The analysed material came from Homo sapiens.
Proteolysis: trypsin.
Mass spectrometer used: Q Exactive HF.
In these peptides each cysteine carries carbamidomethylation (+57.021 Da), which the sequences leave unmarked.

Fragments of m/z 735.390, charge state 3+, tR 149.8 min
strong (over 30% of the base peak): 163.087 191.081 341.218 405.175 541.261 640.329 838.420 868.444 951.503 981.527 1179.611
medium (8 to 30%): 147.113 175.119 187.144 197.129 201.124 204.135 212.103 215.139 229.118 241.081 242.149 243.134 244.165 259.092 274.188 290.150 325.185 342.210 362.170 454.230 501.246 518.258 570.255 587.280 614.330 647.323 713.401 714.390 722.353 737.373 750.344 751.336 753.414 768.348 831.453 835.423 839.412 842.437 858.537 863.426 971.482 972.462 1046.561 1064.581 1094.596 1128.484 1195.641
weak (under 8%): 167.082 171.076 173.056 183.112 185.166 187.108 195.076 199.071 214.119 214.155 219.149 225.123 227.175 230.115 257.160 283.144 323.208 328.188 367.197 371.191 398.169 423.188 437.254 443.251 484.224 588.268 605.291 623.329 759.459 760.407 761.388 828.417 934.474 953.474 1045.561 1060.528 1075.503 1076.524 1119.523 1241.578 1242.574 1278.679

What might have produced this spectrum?
QLESFYIQTLLDIVSSYGK
Certainty: almost certain
Other contenders: none found

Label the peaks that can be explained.
y9+ = 981.527, y8+ = 868.444, y5+ = 541.261, y6+ = 640.329, b6-H2O+ = 750.344, y7+ = 753.414, b6+ = 768.348, y4+ = 454.230, b2+ = 242.149, y11+ = 1195.641, y10+ = 1094.596, b6-NH3+ = 751.336, b7-H2O+ = 863.426, b5-H2O+ = 587.280, y2+ = 204.135, y1+ = 147.113, b2-NH3+ = 225.123, int. TLLD = 443.251, y3+ = 367.197, b5+ = 605.291, y2-NH3+ = 187.108, a2+ = 214.155, b3+ = 371.191, int. DIV = 328.188, b5-NH3+ = 588.268, int. SFY = 398.169

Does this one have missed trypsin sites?
There are none.

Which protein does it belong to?
Beta-hexosaminidase subunit alpha (HEXA, P06865), residues 350 to 368.

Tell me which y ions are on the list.
y1, y2, y3, y4, y5, y6, y7, y8, y9, y10 and y11.